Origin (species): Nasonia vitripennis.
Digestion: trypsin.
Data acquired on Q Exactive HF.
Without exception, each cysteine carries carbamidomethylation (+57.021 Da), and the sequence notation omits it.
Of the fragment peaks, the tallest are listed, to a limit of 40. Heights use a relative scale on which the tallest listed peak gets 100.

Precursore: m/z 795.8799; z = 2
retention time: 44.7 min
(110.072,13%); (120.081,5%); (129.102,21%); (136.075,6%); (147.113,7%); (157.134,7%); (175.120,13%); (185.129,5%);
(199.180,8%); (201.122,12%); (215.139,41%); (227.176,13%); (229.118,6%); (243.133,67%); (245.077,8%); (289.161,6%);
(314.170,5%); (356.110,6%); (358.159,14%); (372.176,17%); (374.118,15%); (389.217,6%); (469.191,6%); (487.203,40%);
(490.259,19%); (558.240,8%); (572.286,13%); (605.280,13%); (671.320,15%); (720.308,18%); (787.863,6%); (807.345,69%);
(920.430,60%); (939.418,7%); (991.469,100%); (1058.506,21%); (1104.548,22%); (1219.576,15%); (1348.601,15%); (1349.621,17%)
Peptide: LEEDIALSDDTNQK
Probability correct: 99%
Calculated mass: 1589.7421 Da
Measured neutral mass: 1589.745 Da
Residues whose order the peaks leave open: L1-E2, N12-Q13
Assigned peaks:
129.10  y1-H2O
147.11  y1
157.13  internal-IA-CO
185.13  internal-IA
201.12  internal-LS
215.14  a2
229.12  internal-DI
243.13  b2
245.08  internal-ED
356.11  internal-EED-H2O
358.16  internal-EDI
372.18  b3
374.12  internal-EED
389.22  y3
469.19  b4-H2O
487.20  b4
490.26  y4
605.28  y5
671.32  b6
720.31  y6
807.35  y7
920.43  y8
991.47  y9
1104.55  y10
1219.58  y11
1348.60  y12